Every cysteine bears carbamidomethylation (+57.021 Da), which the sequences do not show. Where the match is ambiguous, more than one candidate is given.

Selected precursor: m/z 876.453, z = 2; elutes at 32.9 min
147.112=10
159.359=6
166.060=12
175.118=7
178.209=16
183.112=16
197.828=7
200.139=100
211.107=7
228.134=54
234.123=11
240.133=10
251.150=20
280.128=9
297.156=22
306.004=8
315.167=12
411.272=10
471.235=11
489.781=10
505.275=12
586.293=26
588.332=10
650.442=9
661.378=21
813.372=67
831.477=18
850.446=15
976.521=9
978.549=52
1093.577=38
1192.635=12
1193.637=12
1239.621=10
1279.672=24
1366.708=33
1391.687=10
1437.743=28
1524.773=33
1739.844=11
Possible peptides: {"NLSASSVDFAVRPW[+3.9949]AK": 0.85}
Elemental formula: C78H122N22O24
Calculated monoisotopic mass: 1750.9002 Da
Explained intensity: 61%
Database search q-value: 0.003
Protein match: MscS Mechanosensitive ion channel (Fjoh_1674, A5FJB5)
Location: 222-237
Residues the ladder does not order: N1-L2, A10-V11, P13-A15
Annotated peaks:
  147.112 y1
  200.139 a2
  211.107 b2-NH3
  228.134 b2
  297.156 b3-H2O
  315.167 b3
  489.781 y8++
  505.275 y4
  661.378 y5
  831.477 y7
  978.549 y8
  1093.577 y9
  1192.635 y10
  1193.637 y10 iso1
  1279.672 y11
  1366.708 y12
  1437.743 y13
  1524.773 y14

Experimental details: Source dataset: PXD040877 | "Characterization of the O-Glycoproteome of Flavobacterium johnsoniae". The sample analysed here came from Flavobacterium johnsoniae UW101. Sample conditions: strain: UW101; material: soluble fraction; extract: SDS-PAGE gel bands, trypsin digest. Digestion was done with trypsin. The peptides were measured on Orbitrap Fusion Lumos.